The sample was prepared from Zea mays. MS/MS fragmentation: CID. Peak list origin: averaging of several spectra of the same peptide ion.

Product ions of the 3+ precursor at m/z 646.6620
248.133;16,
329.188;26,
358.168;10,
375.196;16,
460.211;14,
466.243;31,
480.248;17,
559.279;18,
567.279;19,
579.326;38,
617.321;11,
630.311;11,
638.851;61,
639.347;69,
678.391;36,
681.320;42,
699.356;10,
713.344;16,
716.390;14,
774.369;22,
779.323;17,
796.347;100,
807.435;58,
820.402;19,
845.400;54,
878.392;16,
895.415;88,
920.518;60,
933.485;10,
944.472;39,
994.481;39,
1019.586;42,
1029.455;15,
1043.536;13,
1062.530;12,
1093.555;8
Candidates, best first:
  YGPAAVASGAVVVDNSSAFR [0.99]
Elemental formula: C85H132N24O28
Calculated monoisotopic mass: 1936.9643 Da
Marked peaks:
796.347	y7
895.415	y8
845.400	b10
681.320	y6
944.472	b11
994.481	y9
774.369	b9
567.279	y5
559.279	b6
779.323	y7-NH3
480.248	y4
878.392	y8-NH3
460.211	b5
1043.536	b12
630.311	b7
1093.555	y10